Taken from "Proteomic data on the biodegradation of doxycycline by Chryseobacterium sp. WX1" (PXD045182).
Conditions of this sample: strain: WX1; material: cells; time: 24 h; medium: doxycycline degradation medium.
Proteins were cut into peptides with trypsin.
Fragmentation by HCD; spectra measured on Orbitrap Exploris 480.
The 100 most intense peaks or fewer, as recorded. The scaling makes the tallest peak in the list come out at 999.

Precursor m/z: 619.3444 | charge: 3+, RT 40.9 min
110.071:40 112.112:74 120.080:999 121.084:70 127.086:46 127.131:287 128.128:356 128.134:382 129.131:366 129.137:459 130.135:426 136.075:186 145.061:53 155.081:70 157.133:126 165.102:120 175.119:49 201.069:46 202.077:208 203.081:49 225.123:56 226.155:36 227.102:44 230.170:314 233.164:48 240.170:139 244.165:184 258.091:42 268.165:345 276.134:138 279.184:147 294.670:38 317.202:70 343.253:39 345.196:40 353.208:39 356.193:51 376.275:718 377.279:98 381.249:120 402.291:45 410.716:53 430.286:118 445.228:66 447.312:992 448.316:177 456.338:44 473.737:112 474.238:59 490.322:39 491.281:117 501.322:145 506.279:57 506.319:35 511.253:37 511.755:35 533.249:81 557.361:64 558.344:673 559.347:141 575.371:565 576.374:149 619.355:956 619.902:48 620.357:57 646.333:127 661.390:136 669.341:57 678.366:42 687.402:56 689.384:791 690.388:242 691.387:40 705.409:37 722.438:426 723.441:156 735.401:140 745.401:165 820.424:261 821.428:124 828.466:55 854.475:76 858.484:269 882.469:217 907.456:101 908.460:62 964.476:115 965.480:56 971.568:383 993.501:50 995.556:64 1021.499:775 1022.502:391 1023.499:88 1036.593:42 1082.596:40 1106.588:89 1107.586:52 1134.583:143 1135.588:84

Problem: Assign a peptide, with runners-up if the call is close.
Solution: [TMT6plex]-SIAGMMSGGLFQAK[TMT6plex] (prob. 99%)

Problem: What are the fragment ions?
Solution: 120.080 = immonium F | 121.084 = immonium F M+1 | 127.131 = tag reporter | 128.128 = tag reporter | 128.134 = tag reporter | 129.131 = tag reporter | 129.137 = tag reporter | 130.135 = tag reporter | 145.061 = int SG | 230.170 = cleaved tag | 276.134 = int FQ | 317.202 = b1 | 353.208 = y4-NH3²⁺ | 376.275 = y1 | 377.279 = y1 M+1 | 402.291 = a2 | 430.286 = b2 | 447.312 = y2 | 448.316 = y2 M+1 | 501.322 = b3 | 557.361 = y3-H2O | 558.344 = b4 | 559.347 = b4 M+1 | 575.371 = y3 | 576.374 = y3 M+1 | 661.390 = a5 | 689.384 = b5 | 690.388 = b5 M+1 | 691.387 = b5 M+2 | 705.409 = y4-NH3 | 722.438 = y4 | 723.441 = y4 M+1 | 820.424 = b6 | 821.428 = b6 M+1 | 907.456 = b7 | 908.460 = b7 M+1 | 964.476 = b8 | 965.480 = b8 M+1 | 993.501 = a9 | 1021.499 = b9 | 1022.502 = b9 M+1 | 1023.499 = b9 M+2 | 1036.593 = y8 | 1106.588 = a10 | 1107.586 = a10 M+1 | 1134.583 = b10 | 1135.588 = b10 M+1

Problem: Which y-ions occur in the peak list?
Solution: y1, y2, y3, y4 and y8.

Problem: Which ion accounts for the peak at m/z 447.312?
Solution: That's y2 at m/z 447.312, in other words the last 2 residues (AK), charge 1+.

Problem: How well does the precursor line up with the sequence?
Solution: m/z (calc) = 619.3440; error = +0.7 ppm.

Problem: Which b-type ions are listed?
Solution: b1, b2, b3, b4, b5, b6, b7, b8, b9 and b10.